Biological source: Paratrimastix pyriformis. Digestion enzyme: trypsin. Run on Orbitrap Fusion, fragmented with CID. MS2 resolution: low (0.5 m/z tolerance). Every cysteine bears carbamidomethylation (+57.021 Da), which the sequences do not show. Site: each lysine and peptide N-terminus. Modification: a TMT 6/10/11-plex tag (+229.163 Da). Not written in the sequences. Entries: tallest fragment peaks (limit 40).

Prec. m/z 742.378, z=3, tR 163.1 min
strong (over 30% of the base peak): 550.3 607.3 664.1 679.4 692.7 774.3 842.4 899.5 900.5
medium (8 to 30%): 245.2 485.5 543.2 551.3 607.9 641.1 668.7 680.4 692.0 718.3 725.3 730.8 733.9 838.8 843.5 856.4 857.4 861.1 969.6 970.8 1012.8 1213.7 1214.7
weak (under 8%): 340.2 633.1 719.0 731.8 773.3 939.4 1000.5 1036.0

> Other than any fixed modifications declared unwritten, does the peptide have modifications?
None to report.

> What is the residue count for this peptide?
Number of residues: 17.

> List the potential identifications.
YGFQMLDELGYEPILAH
ID confidence: 99%

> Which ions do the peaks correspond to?
* 340.2 = y3
* 550.3 = y5
* 551.3 = y5 isotope
* 607.3 = b8^2+
* 664.1 = b9^2+
* 679.4 = y6
* 680.4 = y6 isotope
* 692.7 = b10^2+
* 725.3 = b4
* 774.3 = b11^2+
* 838.8 = b12^2+
* 842.4 = y7
* 843.5 = y7 isotope
* 856.4 = b5
* 857.4 = b5 isotope
* 899.5 = y8
* 900.5 = y8 isotope
* 969.6 = b6
* 1000.5 = b15^2+
* 1036.0 = b16^2+
* 1213.7 = b8
* 1214.7 = b8 isotope

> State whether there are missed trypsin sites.
Missed cleavages: none.

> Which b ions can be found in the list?
b4, b5, b6, b8, b9, b10, b11, b12, b15 and b16.